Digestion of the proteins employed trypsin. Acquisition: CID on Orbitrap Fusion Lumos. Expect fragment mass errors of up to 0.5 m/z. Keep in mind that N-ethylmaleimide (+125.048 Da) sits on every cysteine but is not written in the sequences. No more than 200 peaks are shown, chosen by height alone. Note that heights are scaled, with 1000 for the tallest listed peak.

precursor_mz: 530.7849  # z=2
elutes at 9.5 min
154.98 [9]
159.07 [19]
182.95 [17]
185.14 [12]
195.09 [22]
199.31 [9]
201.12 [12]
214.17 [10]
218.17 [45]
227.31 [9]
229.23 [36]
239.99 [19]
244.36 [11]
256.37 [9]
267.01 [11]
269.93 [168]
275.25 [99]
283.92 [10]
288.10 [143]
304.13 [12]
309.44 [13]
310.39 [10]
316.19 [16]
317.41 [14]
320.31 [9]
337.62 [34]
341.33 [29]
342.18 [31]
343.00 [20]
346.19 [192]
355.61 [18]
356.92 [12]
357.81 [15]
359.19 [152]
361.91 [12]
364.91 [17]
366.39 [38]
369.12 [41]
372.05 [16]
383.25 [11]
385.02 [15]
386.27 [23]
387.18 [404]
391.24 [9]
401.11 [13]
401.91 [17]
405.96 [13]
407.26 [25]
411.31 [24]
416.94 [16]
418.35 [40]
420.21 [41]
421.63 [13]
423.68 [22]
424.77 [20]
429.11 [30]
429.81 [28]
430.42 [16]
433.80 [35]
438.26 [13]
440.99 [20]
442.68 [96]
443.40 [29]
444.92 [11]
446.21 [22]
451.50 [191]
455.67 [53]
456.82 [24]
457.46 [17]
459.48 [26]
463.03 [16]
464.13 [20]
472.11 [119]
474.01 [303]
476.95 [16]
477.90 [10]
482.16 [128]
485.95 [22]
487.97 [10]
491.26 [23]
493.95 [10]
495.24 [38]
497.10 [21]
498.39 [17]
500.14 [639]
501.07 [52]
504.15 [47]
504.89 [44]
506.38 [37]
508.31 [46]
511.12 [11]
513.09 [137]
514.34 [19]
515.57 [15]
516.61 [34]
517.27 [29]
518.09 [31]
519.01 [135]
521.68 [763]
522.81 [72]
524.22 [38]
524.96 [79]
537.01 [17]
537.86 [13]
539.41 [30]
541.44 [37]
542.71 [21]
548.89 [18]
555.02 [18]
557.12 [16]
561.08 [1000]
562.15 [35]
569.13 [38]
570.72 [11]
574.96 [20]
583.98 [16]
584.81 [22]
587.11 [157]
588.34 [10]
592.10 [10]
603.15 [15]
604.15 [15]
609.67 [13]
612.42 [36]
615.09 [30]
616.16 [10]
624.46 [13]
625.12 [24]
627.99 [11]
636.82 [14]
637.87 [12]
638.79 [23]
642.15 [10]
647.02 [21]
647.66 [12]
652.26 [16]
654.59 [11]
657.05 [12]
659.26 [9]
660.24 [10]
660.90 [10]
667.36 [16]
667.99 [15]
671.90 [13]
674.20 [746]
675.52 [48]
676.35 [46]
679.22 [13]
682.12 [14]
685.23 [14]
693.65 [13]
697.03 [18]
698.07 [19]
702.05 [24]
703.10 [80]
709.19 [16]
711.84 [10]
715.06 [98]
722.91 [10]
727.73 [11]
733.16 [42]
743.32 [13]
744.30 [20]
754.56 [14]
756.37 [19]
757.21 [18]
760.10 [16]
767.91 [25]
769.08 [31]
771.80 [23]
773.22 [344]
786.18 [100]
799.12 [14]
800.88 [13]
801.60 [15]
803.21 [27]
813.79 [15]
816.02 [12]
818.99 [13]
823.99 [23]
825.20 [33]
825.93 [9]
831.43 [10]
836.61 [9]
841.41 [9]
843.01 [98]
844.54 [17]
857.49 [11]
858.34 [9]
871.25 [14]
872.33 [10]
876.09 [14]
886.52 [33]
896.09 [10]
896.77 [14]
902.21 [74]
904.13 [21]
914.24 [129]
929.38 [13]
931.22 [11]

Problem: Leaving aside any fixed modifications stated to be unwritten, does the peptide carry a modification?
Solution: No modifications to list.

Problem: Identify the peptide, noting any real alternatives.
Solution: ASEVLSQAGAK (firm, 99%)

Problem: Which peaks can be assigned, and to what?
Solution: 275.25 -> y3; 346.19 -> y4; 474.01 -> y5; 561.08 -> y6; 674.20 -> y7; 773.22 -> y8; 902.21 -> y9; 451.50 -> y9^2; 288.10 -> b3; 500.14 -> b5; 587.11 -> b6; 715.06 -> b7; 786.18 -> b8; 843.01 -> b9; 914.24 -> b10; 442.68 -> y9-H2O^2; 269.93 -> b3-H2O; 482.16 -> b5-H2O; 569.13 -> b6-H2O; 825.20 -> b9-H2O; 359.19 -> a4; 472.11 -> a5; 387.18 -> b4 or y8^2; 521.68 -> parent-H2O^2; 501.07 -> b5 M+1; 562.15 -> y6 M+1

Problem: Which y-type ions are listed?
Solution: y3, y4, y5, y6, y7, y8 and y9.

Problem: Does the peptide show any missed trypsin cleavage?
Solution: No, none.

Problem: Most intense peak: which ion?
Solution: At m/z 561.08 the ion is y6, which denotes the last 6 residues (SQAGAK), charge 1+.

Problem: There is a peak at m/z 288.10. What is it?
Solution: m/z 288.10 is due to b3, that is, the first 3 residues (ASE), charge 1+.